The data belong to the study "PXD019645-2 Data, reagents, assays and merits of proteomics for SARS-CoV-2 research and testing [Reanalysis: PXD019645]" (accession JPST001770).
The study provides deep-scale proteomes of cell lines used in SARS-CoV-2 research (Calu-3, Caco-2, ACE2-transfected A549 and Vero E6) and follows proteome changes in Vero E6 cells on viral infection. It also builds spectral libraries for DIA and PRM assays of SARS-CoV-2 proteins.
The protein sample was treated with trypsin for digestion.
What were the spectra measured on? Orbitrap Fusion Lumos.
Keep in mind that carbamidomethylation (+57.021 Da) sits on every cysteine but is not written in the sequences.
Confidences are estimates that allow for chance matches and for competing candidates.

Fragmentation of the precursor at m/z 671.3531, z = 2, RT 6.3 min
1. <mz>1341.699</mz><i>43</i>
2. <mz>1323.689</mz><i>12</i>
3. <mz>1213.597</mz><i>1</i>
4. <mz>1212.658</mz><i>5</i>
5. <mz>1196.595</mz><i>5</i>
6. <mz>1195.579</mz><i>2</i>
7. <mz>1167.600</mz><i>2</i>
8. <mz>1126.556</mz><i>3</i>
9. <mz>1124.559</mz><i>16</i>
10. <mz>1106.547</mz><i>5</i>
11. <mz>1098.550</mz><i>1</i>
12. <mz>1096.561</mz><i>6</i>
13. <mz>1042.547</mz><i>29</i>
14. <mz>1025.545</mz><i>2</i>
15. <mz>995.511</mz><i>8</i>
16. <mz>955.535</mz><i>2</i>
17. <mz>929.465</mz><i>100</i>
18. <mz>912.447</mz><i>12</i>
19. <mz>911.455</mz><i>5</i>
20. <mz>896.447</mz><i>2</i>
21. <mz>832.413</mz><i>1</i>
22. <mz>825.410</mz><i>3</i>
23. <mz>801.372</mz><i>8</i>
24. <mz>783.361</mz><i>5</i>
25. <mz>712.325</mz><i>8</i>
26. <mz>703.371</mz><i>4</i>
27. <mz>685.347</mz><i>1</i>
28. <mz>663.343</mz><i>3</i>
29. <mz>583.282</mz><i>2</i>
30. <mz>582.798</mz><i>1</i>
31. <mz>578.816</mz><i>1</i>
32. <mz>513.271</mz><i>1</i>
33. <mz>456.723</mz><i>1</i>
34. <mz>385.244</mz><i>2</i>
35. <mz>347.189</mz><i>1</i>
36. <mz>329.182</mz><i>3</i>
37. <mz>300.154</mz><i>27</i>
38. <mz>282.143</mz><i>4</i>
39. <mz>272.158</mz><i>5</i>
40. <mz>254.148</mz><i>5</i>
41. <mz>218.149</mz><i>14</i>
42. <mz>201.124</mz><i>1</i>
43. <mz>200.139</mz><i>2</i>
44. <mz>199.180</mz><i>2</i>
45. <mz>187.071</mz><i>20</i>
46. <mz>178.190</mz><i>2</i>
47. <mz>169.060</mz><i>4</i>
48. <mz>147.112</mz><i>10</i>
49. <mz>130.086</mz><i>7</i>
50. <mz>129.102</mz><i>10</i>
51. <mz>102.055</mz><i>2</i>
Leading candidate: EGILPERAEEAK (0.99)
PTMs: none; Calculated mass: 1340.6936 Da; Precursor mass error: -1.5 ppm; Explained intensity: 84%; Cleavages seen: 9 of 11; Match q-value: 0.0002
Fragment annotation: 102.055 is a1, 129.102 is y1-18, 130.086 is y1-17, 147.112 is y1, 169.060 is b2-18, 187.071 is b2, 200.139 is y2-18, 201.124 is y2-17, 218.149 is y2, 272.158 is a3, 282.143 is b3-18, 300.154 is b3, 329.182 is y3-18, 347.189 is y3, 456.723 is y8-17(2+), 583.282 is int. PERAE, 703.371 is y6, 712.325 is int. PERAEE, 832.413 is y7, 911.455 is y8-18, 912.447 is y8-17, 929.465 is y8, 995.511 is b9, 1042.547 is y9, 1096.561 is a10, 1106.547 is b10-18, 1124.559 is b10, 1212.658 is y11, 1341.699 is prec